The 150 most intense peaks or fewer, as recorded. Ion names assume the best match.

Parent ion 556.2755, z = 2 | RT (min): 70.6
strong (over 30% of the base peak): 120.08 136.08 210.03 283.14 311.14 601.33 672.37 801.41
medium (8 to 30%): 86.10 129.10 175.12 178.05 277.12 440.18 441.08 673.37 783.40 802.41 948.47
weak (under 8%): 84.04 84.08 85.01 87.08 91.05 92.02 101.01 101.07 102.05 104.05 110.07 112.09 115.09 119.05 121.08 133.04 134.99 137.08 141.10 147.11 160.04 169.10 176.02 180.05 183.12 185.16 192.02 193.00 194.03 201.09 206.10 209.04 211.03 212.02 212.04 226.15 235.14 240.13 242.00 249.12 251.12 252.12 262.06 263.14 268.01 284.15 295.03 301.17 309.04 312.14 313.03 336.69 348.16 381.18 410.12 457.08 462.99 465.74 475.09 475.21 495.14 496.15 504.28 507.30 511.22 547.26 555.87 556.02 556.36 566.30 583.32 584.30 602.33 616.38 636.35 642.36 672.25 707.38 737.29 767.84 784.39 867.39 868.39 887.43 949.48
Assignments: 175.12 -> y1 +R | 504.28 -> y4 +TVE | 601.33 -> y5 +P | 301.17 -> y5^2 | 672.37 -> y6 +A | 336.69 -> y6^2 | 801.41 -> y7 +E | 948.47 -> y8 +F | 311.14 -> b2 +YF | 440.18 -> b3 +E | 511.22 -> b4 +A | 583.32 -> y5-H2O | 584.30 -> y5-NH3 | 783.40 -> y7-H2O | 465.74 -> y8-H2O^2 | 283.14 -> a2 | 141.10 -> internal AP-CO | 169.10 -> internal AP | 201.09 -> internal EA | 249.12 -> internal FE-CO | 277.12 -> internal FE | 348.16 -> internal FEA | 84.04 -> E-H2O immonium | 102.05 -> E immonium | 112.09 -> R-NH3 immonium | 120.08 -> F immonium | 136.08 -> Y immonium | 121.08 -> F immonium 13C | 137.08 -> Y immonium 13C | 284.15 -> a2 13C | 312.14 -> b2 13C | 602.33 -> y5 13C | 673.37 -> y6 13C | 784.39 -> y7-H2O 13C | 802.41 -> y7 13C | 949.48 -> y8 13C
Sequences that fit:
- YFEAPTVER 99%
Molecular formula: C51H74N12O16
Calculated monoisotopic mass: 1110.5346 Da
Error: +1.7 ppm
Intensity explained: 72%
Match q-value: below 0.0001
Protein match: PvdL (pvdL, Q9I157)
Location: 3656-3664
Organism: Pseudomonas aeruginosa
Neutral mass: 1110.536 Da

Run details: The sample under study is from Pseudomonas aeruginosa PAO1. Enzyme used for proteolysis: trypsin. Source instrument: Q Exactive.